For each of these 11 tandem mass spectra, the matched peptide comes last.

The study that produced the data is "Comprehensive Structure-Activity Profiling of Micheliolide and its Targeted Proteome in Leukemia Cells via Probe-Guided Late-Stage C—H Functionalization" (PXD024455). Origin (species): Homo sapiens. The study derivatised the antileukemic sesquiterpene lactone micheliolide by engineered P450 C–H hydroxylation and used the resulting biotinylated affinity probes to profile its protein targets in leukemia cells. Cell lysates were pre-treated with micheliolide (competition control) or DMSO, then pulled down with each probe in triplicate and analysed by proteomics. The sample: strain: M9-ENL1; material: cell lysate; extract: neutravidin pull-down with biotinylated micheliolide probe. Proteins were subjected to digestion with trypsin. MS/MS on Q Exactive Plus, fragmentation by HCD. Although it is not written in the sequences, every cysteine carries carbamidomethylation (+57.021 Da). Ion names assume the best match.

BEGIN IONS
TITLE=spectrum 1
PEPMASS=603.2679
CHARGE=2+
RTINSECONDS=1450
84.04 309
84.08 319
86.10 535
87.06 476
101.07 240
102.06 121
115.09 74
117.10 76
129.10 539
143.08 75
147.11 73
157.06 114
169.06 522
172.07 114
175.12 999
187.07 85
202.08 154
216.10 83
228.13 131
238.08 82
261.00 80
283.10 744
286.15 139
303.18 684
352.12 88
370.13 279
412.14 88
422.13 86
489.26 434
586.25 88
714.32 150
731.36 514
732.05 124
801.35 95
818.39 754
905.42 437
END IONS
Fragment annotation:
immonium E-H2O: 84.04
immonium N: 87.06
immonium Q: 101.07
a1: 102.06
b2-H2O: 169.06
internal GN: 172.07
y1: 175.12
b2: 187.07
internal NS: 202.08
internal SQ: 216.10
b3-H2O: 283.10
y2-NH3: 286.15
y2: 303.18
b4-H2O: 370.13
y3: 489.26
y5: 731.36
y6: 818.39
y7: 905.42
Proposed peptide: EGNSSQNWQR, 99%
Modifications: none
Molecular formula: C48H72N18O19
Protein: Glucocorticoid receptor (NR3C1, P04150)

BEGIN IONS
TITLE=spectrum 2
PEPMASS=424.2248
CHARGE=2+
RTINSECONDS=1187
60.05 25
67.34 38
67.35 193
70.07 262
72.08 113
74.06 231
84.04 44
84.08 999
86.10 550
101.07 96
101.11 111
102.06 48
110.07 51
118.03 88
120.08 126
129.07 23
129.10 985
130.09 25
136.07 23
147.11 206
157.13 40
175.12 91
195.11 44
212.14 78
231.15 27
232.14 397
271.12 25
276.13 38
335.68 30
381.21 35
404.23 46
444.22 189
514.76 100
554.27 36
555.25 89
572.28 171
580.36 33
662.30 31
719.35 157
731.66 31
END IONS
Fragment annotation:
immonium P: 70.07
immonium Q-NH3: 84.04
immonium K-NH3: 84.08
immonium Q: 101.07
a1: 101.11
immonium F: 120.08
y1: 175.12
y2: 232.14
b3: 404.23
y4: 444.22
y5-H2O: 554.27
y5-NH3: 555.25
y5: 572.28
y6: 719.35
Proposed peptide: KFQPDGR, 99%
Modifications: none
Molecular formula: C37H58N12O11
Protein: Pumilio homolog 3 (PUM3, Q15397)

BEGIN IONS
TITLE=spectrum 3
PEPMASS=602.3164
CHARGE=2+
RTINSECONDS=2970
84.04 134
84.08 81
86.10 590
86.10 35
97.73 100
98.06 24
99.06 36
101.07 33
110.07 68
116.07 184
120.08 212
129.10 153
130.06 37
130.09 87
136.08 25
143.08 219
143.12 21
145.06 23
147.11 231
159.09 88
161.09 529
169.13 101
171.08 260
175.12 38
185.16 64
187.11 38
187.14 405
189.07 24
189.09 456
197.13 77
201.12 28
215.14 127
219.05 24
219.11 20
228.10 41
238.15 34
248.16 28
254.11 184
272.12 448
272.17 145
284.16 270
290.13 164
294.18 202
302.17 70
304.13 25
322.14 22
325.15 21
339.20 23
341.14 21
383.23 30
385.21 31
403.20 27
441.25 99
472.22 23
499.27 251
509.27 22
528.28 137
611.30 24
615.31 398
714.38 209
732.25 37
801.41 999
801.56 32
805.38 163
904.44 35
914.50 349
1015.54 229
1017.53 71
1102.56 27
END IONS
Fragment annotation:
immonium K-NH3: 84.08
immonium L/I: 86.10
immonium F: 120.08
y1-H2O: 129.10
y1-NH3: 130.09
y1: 147.11
a2: 161.09
b2-H2O: 171.08
internal SV: 187.11
internal TL-CO: 187.14
b2: 189.09
internal TL-H2O: 197.13
internal LS: 201.12
internal TL: 215.14
b3-H2O: 272.12
internal STL-H2O: 284.16
b3: 290.13
y2: 294.18
internal STL: 302.17
internal SSF-H2O: 304.13
internal SSF: 322.14
b4-H2O: 385.21
y3: 441.25
y9-H2O²⁺: 499.27
y4: 528.28
y5: 615.31
y6: 714.38
y7: 801.41
y8: 914.50
y9: 1015.54
y10: 1102.56
Proposed peptide: TSTLSVSSFFK, 99%
Modifications: none
Molecular formula: C55H86N12O18
Protein: Dedicator of cytokinesis protein 8 (DOCK8, Q8NF50)

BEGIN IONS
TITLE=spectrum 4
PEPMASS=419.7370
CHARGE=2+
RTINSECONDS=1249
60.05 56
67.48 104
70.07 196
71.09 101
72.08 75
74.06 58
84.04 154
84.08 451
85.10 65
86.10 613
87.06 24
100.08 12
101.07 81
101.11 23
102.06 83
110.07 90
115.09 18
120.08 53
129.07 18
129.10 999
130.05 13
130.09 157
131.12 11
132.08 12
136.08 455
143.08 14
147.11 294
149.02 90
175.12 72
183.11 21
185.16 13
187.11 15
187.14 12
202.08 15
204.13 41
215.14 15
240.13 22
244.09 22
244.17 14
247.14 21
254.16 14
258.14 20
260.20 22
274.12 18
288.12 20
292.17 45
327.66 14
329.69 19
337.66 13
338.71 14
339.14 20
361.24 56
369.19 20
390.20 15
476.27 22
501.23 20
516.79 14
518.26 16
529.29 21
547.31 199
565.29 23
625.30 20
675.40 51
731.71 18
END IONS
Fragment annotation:
immonium T: 74.06
immonium K-NH3: 84.08
immonium L/I: 86.10
immonium K: 101.11
y1-H2O: 129.10
y1-NH3: 130.09
immonium Y: 136.08
y1: 147.11
y2: 260.20
internal ADT: 288.12
b2: 292.17
y6-NH3²⁺: 329.69
y3: 361.24
y4: 476.27
y5-H2O: 529.29
y5: 547.31
y6: 675.40
Proposed peptide: YKADTLK, 99%
Modifications: none
Molecular formula: C38H63N9O12
Protein: Translation initiation factor eIF2B subunit alpha (EIF2B1, Q14232)

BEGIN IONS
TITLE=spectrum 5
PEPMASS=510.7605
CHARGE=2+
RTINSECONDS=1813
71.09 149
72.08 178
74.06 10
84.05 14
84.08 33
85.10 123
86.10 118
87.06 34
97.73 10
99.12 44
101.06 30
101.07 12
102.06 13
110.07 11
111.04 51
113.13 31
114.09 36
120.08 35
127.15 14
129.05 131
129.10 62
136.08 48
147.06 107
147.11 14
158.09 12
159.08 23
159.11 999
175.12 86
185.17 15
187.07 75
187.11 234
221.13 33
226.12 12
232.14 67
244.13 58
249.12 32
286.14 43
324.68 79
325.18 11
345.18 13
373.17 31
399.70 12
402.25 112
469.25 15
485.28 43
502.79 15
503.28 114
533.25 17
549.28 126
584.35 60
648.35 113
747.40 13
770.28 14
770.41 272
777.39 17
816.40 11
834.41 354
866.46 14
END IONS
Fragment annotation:
immonium V: 72.08
immonium E-H2O: 84.05
immonium L/I: 86.10
immonium E: 102.06
y1-NH3: 158.09
internal GE-CO: 159.08
a2: 159.11
y1: 175.12
internal GE: 187.07
b2: 187.11
b3-H2O: 226.12
y2: 232.14
b3: 244.13
internal VGE: 286.14
y6²⁺: 324.68
a4: 345.18
b4: 373.17
y4: 402.25
y5-CH4SO: 485.28
y5: 549.28
y6-CH4SO: 584.35
y6: 648.35
y8-CH4SO: 770.41
y7: 777.39
y8-H2O: 816.40
y8: 834.41
Proposed peptide: SVGEVM[Oxidation]GIGR, 99%
Modifications: oxidation on M6
Molecular formula: C41H73N13O15S
Protein: Multifunctional protein CAD (CAD, P27708)

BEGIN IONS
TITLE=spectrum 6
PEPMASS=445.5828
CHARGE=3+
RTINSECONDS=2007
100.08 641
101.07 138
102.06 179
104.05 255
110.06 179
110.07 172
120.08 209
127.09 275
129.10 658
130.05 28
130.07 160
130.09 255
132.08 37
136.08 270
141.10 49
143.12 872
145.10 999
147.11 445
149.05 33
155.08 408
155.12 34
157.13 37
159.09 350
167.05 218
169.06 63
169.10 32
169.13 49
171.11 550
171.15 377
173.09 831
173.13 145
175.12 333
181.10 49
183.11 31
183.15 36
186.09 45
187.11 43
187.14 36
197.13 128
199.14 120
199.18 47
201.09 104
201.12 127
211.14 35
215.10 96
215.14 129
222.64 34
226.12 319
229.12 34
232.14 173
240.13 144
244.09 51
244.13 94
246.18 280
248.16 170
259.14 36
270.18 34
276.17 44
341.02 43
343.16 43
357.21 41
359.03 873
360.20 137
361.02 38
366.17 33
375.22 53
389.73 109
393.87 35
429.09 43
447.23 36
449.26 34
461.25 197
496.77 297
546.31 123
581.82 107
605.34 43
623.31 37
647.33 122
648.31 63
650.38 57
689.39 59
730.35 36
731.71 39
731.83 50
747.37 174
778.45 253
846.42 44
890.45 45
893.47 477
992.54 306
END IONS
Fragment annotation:
immonium E: 102.06
immonium F: 120.08
y1-H2O: 129.10
y1-NH3: 130.09
a2: 145.10
y1: 147.11
b2-H2O: 155.08
b2: 173.09
b3-H2O: 226.12
internal DGA: 244.09
b3: 244.13
y2: 246.18
internal AVV: 270.18
internal VDGA: 343.16
y3-H2O: 357.21
y3: 375.22
y7²⁺: 389.73
y8²⁺: 447.23
y9²⁺: 496.77
y10²⁺: 546.31
y11²⁺: 581.82
y5: 650.38
y7: 778.45
y8: 893.47
y9: 992.54
Proposed peptide: ATAVVDGAFKEVK, 99%
Modifications: none
Molecular formula: C60H99N15O19
Protein: Peroxiredoxin-2 (PRDX2, P32119)

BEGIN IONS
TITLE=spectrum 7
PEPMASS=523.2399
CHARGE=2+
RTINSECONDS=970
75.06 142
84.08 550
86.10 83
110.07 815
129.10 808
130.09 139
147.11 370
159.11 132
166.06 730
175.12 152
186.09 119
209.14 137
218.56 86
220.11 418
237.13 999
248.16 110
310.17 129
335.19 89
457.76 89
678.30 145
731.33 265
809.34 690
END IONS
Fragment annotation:
immonium K-NH3: 84.08
immonium H: 110.07
y1-H2O: 129.10
y1-NH3: 130.09
y1: 147.11
a2: 209.14
b2: 237.13
y2: 248.16
y3: 335.19
y6: 678.30
y7: 809.34
Proposed peptide: VHMNDNSTK, 99%
Modifications: none
Molecular formula: C41H68N14O16S
Protein: Amyloid beta A4 precursor protein-binding family B member 1-interacting protein (APBB1IP, Q7Z5R6)

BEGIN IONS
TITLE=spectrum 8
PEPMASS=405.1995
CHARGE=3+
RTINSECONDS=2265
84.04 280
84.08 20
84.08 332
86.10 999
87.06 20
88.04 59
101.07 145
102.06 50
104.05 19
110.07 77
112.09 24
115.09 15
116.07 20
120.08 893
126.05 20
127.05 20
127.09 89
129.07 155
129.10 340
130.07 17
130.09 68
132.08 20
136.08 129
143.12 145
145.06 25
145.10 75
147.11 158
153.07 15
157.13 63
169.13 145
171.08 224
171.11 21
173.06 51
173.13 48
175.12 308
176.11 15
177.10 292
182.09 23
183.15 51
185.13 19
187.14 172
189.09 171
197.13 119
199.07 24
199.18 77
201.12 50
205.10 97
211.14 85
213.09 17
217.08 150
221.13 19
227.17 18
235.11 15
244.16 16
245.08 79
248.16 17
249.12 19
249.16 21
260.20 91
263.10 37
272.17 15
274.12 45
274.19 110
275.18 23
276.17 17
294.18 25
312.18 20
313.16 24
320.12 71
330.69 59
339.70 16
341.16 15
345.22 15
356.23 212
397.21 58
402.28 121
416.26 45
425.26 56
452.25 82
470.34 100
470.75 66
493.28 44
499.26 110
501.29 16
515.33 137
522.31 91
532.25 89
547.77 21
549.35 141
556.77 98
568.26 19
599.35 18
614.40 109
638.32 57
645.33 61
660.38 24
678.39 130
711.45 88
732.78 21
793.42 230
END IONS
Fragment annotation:
immonium E-H2O: 84.04
immonium K-NH3: 84.08
immonium D: 88.04
immonium E: 102.06
immonium R-NH3: 112.09
immonium F: 120.08
y1: 175.12
a2: 189.09
b2-H2O: 199.07
b2: 217.08
y2: 274.19
y4²⁺: 275.18
internal DGF: 320.12
y5-H2O²⁺: 330.69
y5²⁺: 339.70
y6²⁺: 397.21
y3: 402.28
y7²⁺: 470.75
y8²⁺: 499.26
y9-H2O²⁺: 547.77
y4: 549.35
y9²⁺: 556.77
y5-H2O: 660.38
y5: 678.39
y6: 793.42
Proposed peptide: TDGFDEFKVR, 99%
Modifications: none
Molecular formula: C54H80N14O18
Protein: Protein PML (PML, P29590)

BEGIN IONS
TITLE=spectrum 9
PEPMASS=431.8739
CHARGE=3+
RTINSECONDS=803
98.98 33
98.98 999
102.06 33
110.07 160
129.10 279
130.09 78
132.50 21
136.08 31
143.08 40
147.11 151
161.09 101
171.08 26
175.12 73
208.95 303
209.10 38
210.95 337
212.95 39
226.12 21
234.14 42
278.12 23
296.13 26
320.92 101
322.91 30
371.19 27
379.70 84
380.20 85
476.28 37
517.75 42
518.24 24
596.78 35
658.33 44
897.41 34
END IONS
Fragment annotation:
immonium E: 102.06
immonium H: 110.07
y1-H2O: 129.10
y1-NH3: 130.09
immonium Y: 136.08
y1: 147.11
a2: 161.09
b2-H2O: 171.08
y2: 234.14
internal SAH-H2O: 278.12
internal SAH: 296.13
y4: 476.28
y8²⁺: 517.75
y10²⁺: 596.78
y7: 897.41
Proposed peptide: TSAHYEENKSK, 99%
Modifications: none
Molecular formula: C54H84N16O21
Protein: Cytoplasmic FMR1-interacting protein 2 (CYFIP2, Q96F07)

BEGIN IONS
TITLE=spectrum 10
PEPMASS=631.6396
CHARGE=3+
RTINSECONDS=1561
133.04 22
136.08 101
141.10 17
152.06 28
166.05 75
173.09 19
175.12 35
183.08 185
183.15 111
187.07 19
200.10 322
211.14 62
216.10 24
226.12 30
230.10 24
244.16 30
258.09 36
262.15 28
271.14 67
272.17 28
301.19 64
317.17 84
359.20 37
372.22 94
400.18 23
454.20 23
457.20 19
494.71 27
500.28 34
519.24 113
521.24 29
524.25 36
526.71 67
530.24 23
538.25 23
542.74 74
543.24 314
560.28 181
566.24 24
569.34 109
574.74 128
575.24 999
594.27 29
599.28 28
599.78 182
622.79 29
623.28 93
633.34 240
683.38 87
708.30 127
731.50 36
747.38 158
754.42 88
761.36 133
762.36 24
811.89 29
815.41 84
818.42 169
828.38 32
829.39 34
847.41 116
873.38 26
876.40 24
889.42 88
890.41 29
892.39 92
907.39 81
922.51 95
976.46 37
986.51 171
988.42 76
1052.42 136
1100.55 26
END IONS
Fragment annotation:
y1: 175.12
b2-NH3: 183.08
b2: 200.10
b3: 271.14
y5²⁺: 317.17
b4: 400.18
b8²⁺: 454.20
internal QAEQ: 457.20
b10²⁺: 538.25
y5-CH4SO: 569.34
y5: 633.34
y6-CH4SO: 683.38
y6: 747.38
y7-CH4SO: 754.42
y14²⁺: 811.89
y15-CH4SO²⁺: 815.41
y7: 818.42
y15²⁺: 847.41
b8: 907.39
y9-CH4SO: 922.51
y9: 986.51
y10: 1100.55
Proposed peptide: AQAEQQHNPAANPTM[Oxidation]IR, 99%
Modifications: oxidation on M15
Molecular formula: C77H125N27O27S
Protein: CCR4-NOT transcription complex subunit 1 (CNOT1, A5YKK6)

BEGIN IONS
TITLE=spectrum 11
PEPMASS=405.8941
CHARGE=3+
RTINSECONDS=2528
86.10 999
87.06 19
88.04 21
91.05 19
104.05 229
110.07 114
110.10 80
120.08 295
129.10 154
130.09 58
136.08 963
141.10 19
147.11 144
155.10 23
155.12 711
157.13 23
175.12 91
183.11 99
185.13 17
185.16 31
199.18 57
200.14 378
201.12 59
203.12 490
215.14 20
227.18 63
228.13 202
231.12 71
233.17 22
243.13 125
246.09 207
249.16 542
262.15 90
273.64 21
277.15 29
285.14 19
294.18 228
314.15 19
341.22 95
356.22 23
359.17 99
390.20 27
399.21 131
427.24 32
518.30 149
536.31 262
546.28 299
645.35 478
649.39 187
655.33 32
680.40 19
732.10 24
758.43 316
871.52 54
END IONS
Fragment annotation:
immonium L/I: 86.10
immonium N: 87.06
immonium M: 104.05
immonium H: 110.07
immonium F: 120.08
y1: 175.12
internal LI-CO: 199.18
internal NL-CO: 200.14
a2: 203.12
internal LI: 227.18
internal NL: 228.13
b2: 231.12
internal MN: 246.09
y2: 262.15
y4²⁺: 273.64
internal FH: 285.14
internal NLI: 341.22
internal MNL: 359.17
y3: 399.21
y4: 546.28
y5: 645.35
y6: 758.43
y7: 871.52
Proposed peptide: VMNLIVFHSR, 99%
Modifications: none
Molecular formula: C55H90N16O13S
Protein: Nck-associated protein 1-like (NCKAP1L, P55160)